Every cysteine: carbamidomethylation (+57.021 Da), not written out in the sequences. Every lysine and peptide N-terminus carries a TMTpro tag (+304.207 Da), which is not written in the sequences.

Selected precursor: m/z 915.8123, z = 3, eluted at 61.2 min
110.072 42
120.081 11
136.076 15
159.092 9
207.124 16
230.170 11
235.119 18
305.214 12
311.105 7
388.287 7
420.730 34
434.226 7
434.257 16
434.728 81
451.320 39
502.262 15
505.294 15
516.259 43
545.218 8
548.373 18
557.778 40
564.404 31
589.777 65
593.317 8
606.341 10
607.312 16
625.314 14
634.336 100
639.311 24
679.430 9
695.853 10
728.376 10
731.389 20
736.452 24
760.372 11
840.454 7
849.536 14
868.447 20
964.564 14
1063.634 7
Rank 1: EAEPHYM[Oxidation]VLEYVDLGDLK
Match probability: 0.99
Next best: none
Chemical formula: C112[13C]14H195N23[15N]4O38S; Calculated monoisotopic mass: 2744.4228 Da; Precursor error: -2.8 ppm; Bonds covered: 17 of 17; Stretches of unproven order: none
Ions assigned: immonium H = 110.07; immonium Y = 136.08; int(PH-28) = 207.12; int(PH) = 235.12; cleaved tag = 305.21; int(YM[Oxidation]) = 311.11; b1 = 434.26; b5^2 = 434.73; y1 = 451.32; b2 = 505.29; b6^2 = 516.26; int(PHYM[Oxidation]) = 545.22; y2 = 564.40; b7^2 = 589.78; a3 = 606.34; b3 = 634.34; b8^2 = 639.31; y3 = 679.43; b9^2 = 695.85; b4 = 731.39; y4 = 736.45; b10^2 = 760.37; a5 = 840.45; y5 = 849.54; b5 = 868.45; y6 = 964.56; y7 = 1063.63

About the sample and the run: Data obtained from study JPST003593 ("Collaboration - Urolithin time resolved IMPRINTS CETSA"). Sample species: Homo sapiens. Conditions of this sample: strain: HEK293; material: cells; fraction: 8. Digestion of the proteins employed trypsin. Measured on Q Exactive (HCD).